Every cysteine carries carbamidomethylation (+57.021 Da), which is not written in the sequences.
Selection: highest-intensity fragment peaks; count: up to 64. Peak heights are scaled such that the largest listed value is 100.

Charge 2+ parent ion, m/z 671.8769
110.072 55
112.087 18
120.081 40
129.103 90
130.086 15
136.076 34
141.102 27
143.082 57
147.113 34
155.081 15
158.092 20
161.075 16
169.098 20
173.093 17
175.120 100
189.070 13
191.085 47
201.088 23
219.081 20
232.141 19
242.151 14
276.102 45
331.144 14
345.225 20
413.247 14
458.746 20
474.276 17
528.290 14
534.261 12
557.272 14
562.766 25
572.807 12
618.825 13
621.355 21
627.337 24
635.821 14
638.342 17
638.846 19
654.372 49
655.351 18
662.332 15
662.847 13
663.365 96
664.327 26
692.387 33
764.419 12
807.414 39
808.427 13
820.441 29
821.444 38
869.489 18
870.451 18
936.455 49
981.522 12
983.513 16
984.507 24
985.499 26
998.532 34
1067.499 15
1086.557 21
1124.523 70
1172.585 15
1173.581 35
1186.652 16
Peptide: RIQQLTEEIGR
Confidence: 0.99
Alternatives: none close
PTMs: none
Molecular formula: C56H99N19O19
Monoisotopic mass: 1341.7365 Da
Error: +2.1 ppm
Intensity explained: 19%
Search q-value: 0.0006
Taxon: Homo sapiens
Precursor neutral mass: 1341.739 Da
What each peak is: y1 = 175.120, y2 = 232.141, y3 = 345.225, y10 = 1186.652, b7 = 869.489, b8 = 998.532, y1-NH3 = 158.092, p-NH3 2+ = 663.365, immonium R-NH3 = 112.087

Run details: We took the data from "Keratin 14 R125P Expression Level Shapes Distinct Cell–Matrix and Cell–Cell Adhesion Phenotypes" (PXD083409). Sample origin: Homo sapiens. Conditions of this sample: material: integrin adhesion complexes from keratinocytes; time: 72 h culture; extract: DTBP-crosslinked integrin adhesion complex isolation, in-gel trypsin digestion. The proteins underwent trypsin digestion. Note that the instrument was Q Exactive HF.